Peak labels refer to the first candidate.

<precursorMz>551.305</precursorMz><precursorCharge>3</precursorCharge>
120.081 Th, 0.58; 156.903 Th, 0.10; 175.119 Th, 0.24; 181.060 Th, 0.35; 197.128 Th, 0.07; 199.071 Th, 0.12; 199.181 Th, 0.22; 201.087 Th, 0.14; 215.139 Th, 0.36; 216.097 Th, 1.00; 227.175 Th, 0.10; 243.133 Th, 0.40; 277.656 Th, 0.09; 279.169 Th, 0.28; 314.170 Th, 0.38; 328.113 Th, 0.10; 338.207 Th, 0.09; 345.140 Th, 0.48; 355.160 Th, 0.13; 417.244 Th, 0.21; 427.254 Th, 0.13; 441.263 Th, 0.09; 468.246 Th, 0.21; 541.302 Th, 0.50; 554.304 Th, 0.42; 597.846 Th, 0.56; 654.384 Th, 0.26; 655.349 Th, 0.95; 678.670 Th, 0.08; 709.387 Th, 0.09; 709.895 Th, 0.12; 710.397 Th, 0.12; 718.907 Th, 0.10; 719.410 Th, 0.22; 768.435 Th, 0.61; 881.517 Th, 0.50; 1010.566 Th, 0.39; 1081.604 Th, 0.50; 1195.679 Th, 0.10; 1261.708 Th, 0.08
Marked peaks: {"175.119": "y1", "197.128": "int LT-H2O", "199.071": "b2-NH3", "199.181": "int LL-CO", "201.087": "int AE", "215.139": "int LT", "216.097": "b2", "227.175": "int LL", "243.133": "int EL", "277.656": "y4^2", "314.170": "int LAE", "328.113": "b3-NH3", "345.140": "b3", "417.244": "y3", "427.254": "int ELLA", "441.263": "y7^2", "541.302": "y9^2", "554.304": "y4", "597.846": "y10^2", "654.384": "y11^2", "655.349": "y5", "709.895": "y12-H2O^2", "710.397": "y12-NH3^2", "718.907": "y12^2", "768.435": "y6", "881.517": "y7", "1010.566": "y8", "1081.604": "y9"}
Candidate: SQELLAELLTHLER
P(correct): 99%
Calculated monoisotopic mass: 1650.8941 Da | Share of listed intensity explained: 80% | Source protein: FAST kinase domain-containing protein 4 (TBRG4, Q969Z0) | Position in protein: 200-213 | Taxon: Homo sapiens | Neutral mass: 1650.893 Da | Residues the ladder does not order: S1-Q2, L12-E13

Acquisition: Derived from Homo sapiens. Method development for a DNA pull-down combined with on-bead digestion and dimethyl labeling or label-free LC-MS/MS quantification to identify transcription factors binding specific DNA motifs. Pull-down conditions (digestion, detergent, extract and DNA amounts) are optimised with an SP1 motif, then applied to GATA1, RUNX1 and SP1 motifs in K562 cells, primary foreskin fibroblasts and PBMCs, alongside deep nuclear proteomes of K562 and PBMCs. Experimental condition: strain: K562; treatment: none (nuclear proteome); extract: nuclear extract, FASP digest; method: label-free, SAX fractionation; fraction: SAX pH 3. Precursor fragmentation: HCD.